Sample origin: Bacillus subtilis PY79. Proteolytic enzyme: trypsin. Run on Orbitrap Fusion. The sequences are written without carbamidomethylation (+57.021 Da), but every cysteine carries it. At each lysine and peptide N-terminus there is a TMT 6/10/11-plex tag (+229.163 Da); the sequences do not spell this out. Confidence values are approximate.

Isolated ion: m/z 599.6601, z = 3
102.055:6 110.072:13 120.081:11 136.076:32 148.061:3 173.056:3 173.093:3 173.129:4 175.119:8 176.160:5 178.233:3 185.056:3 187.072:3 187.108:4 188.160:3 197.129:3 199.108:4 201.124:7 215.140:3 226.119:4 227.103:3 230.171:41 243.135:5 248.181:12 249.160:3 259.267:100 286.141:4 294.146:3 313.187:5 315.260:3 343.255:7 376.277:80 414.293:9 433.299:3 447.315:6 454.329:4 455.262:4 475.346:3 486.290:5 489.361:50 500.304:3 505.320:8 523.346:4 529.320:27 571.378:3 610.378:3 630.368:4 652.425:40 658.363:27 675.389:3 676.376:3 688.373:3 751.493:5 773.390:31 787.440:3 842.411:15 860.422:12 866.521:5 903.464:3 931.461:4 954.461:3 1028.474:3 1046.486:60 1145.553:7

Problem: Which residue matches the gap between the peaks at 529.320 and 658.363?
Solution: gap=129.043; residue=glutamate (E); residue mass=129.043

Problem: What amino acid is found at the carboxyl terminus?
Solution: K, that is, lysine.

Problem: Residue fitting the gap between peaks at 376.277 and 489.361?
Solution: For a gap of 113.084, the match is leucine or isoleucine (L/I), with residue mass 113.084.

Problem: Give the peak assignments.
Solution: {"376.277": "y1", "1046.486": "b8", "489.361": "y2", "230.171": "intact tag", "652.425": "y3", "136.076": "imm. Y", "773.390": "b5", "529.320": "b3", "658.363": "b4", "842.411": "b6-H2O", "860.422": "b6", "414.293": "b2", "343.255": "b1", "1145.553": "b9", "102.055": "imm. E", "751.493": "y4", "866.521": "y5", "630.368": "a4", "931.461": "b7", "286.141": "internal ADV", "903.464": "a7", "315.260": "a1", "1028.474": "b8-H2O", "187.072": "internal AD"}

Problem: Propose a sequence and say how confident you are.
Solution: LADEN(+0.98)SADVYLK
Conf.: 0.99

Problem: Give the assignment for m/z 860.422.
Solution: mz=860.422; ion=b6; description=the first 6 residues (LADENS), charge 1+